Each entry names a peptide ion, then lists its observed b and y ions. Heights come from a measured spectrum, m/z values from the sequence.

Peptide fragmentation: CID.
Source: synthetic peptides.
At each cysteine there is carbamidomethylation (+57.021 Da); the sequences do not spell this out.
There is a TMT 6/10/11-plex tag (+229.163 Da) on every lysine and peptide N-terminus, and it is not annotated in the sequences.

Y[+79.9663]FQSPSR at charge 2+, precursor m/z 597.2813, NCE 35
175.1190 15 y1
262.1510 10 y2
359.2037 100 y3
361.1850 1 y6++
446.2358 46 y4
473.1999 34 b1
574.2944 25 y5
620.2683 18 b2
721.3628 30 y6
748.3268 65 b3
835.3589 63 b4
932.4117 15 b5
1019.4437 25 b6

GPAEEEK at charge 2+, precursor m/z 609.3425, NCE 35
287.1917 41 b1
376.2757 79 y1
384.2444 4 b2
455.2816 21 b3
466.2503 14 y6++
505.3183 79 y2
584.3242 77 b4
634.3609 75 y3
713.3668 70 b5
763.4035 34 y4
834.4406 14 y5
842.4093 72 b6
931.4934 100 y6

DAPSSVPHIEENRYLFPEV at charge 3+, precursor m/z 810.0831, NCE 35
344.1816 10 y3
345.1971 5 b1
416.2343 1 b2
491.2500 6 y4
510.7692 5 b8++
567.3113 2 b9++
631.8326 3 b10++
648.3170 2 y10++
687.3511 5 b5
696.3538 7 b11++
704.8590 2 y11++
753.3753 5 b12++
767.3974 3 y6
773.3884 3 y12++
786.4195 13 b6
821.9149 2 y13++
831.4258 3 b13++
912.9575 7 b14++
914.9650 1 y15++
958.4811 1 y16++
969.4996 37 b15++
1020.5312 2 b8
1037.5415 2 y8
1043.0338 100 b16++
1091.5602 1 b17++
1166.5841 2 y9
1295.6266 4 y10
1408.7107 2 y11

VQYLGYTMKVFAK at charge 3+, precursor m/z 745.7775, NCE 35
329.2386 29 b1
376.2757 34 y1
447.3128 24 y2
457.2972 32 b2
525.8574 21 y5++
591.3777 26 y6++
594.3813 66 y3
620.3605 34 b3
641.9015 29 y7++
693.4497 47 y4
723.4332 26 y8++
733.4446 29 b4
751.9439 8 y9++
771.9413 100 b9++
790.4661 18 b5
808.4860 53 y10++
821.4756 82 b10++
890.0176 53 y11++
895.0098 53 b11++
930.5283 34 b12++
953.5294 68 b6
1050.7075 8 y5
1054.5770 11 b7
1181.7480 3 y6
1185.6176 8 b8
1282.7958 5 y7
1502.8805 5 y9

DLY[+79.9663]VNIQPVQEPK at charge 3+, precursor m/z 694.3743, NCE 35
237.1679 2 y2++
301.6892 2 y3++
345.1971 4 b1
365.7185 3 y4++
376.2757 17 y1
415.2527 2 y5++
458.2812 3 b2
463.7791 100 y6++
473.3285 47 y2
527.8083 9 y7++
584.3504 7 y8++
602.3711 16 y3
641.3718 6 y9++
701.3109 4 b3
730.4297 18 y4
800.3793 6 b4
829.4981 3 y5
868.9629 1 y12++
914.4222 11 b5
926.5508 27 y6
1027.5062 10 b6
1054.6094 2 y7
1155.5648 47 b7
1351.6860 3 b9

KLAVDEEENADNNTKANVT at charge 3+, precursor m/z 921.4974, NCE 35
350.7597 3 b2++
386.2783 9 b3++
435.8125 6 b4++
493.3260 78 b5++
557.8472 16 b6++
587.4281 12 b1
622.3685 25 b7++
638.8384 3 y10++
686.8898 31 b8++
695.8598 6 y11++
700.5121 6 b2
743.9113 44 b9++
760.3811 3 y12++
761.4719 22 y5
771.5493 9 b3
779.4299 59 b10++
824.9024 16 y13++
836.9434 100 b11++
862.5195 28 y6
870.6177 22 b4
889.4237 69 y14++
893.9648 31 b12++
950.9863 16 b13++
976.5625 12 y7
985.6447 9 b5
1001.5101 16 b14++
1090.6053 22 y8
1114.6873 6 b6
1180.1390 16 b15++
1205.6323 22 y9
1215.6576 22 b16++
1243.7299 9 b7
1272.6791 12 b17++
1276.6694 9 y10
1372.7725 9 b8
1390.7124 6 y11
1486.8153 3 b9
1557.8524 3 b10
1777.8402 6 y14

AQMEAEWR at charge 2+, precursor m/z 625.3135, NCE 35
301.2073 4 b1
361.1983 73 y2
429.2659 5 b2
490.2408 1 y3
560.3064 5 b3
561.2780 19 y4
689.3490 25 b4
690.3206 6 y5
760.3861 12 b5
821.3610 5 y6
889.4287 100 b6
949.4196 7 y7
1075.5081 8 b7

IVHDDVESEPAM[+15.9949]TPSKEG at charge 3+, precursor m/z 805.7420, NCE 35
373.7159 4 y5++
405.2214 7 b5++
424.2398 1 y6++
442.3227 2 b2
454.7556 6 b6++
497.7575 2 y7++
519.2769 21 b7++
562.3398 7 y3
579.3816 2 b3
581.8024 100 y9++
627.3142 53 b9++
646.3237 5 y10++
649.3718 5 y4
675.8406 14 b10++
689.8397 5 y11++
694.4086 2 b4
711.3591 22 b11++
746.4246 66 y5
754.3610 2 y12++
784.8768 30 b12++
809.4355 2 b5
835.4007 31 b13++
847.4723 23 y6
861.4087 1 y14++
908.5039 6 b6
918.9222 1 y15++
994.5077 9 y7
1037.5465 14 b7
1065.5448 5 y8
1124.5785 4 b8
1162.5975 38 y9
1253.6211 62 b9
1291.6401 1 y10
1378.6721 2 y11
1421.7109 3 b11

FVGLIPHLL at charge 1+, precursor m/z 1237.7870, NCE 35
377.2386 3 b1
476.3070 6 b2
479.2976 3 y4
533.3285 21 b3
646.4125 50 b4
759.4966 100 b5
762.4872 2 y7
856.5494 1 b6
861.5557 2 y8
993.6083 15 b7
1106.6924 23 b8

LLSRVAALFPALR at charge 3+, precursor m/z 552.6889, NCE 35
175.1190 10 y1
302.1843 2 y5++
343.2543 6 b1
350.2394 25 b4++
359.2401 2 y3
399.7736 2 b5++
435.2921 4 b6++
456.2929 35 y4
470.8107 8 b7++
527.3527 22 b8++
600.8870 61 b9++
603.3613 22 y5
649.4133 27 b10++
657.4062 15 y12++
684.9319 100 b11++
716.4454 14 y6
741.4739 43 b12++
787.4825 12 y7
858.5196 11 y8
940.6141 1 b7
957.5880 11 y9
1053.6982 3 b8
1200.7212 4 y11
1368.8564 1 b11